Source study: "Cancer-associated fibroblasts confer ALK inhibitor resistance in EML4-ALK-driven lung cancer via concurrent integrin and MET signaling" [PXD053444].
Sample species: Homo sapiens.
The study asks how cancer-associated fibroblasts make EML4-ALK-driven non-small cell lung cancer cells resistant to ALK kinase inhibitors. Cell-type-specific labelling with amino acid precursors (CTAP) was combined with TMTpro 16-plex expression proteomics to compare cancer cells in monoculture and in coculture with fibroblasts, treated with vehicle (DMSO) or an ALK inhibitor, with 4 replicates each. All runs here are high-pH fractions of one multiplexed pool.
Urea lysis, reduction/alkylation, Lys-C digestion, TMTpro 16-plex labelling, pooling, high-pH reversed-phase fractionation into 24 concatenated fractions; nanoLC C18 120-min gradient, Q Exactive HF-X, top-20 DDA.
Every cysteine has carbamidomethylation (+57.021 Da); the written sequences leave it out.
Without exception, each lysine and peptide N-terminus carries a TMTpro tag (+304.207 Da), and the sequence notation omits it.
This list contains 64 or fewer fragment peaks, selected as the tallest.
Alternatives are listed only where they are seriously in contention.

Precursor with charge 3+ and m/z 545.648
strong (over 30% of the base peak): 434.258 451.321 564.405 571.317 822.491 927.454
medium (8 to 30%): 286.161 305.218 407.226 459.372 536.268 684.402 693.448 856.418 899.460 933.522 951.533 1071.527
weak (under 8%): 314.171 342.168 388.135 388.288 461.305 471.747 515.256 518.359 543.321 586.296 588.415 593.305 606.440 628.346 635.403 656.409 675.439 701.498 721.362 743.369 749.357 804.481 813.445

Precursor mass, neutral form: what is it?
Evaluating 3 × (m/z − 1.00728) gives 1633.922 Da.

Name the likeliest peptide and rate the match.
1. EHLEEEIK, probability 0.99

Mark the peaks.
451.321 y1, 571.317 b2, 564.405 y2, 822.491 y4, 434.258 b1, 693.448 y3, 951.533 y5, 684.402 b3, 286.161 b2++, 536.268 b6++, 407.226 b4++, 1071.527 b6, 933.522 y5-H2O, 804.481 y4-H2O, 543.321 a2, 813.445 b4, 471.747 b5++, 675.439 y3-H2O, 388.135 internal-EEE, 656.409 a3

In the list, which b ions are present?
b1, b2, b3, b4, b5 and b6.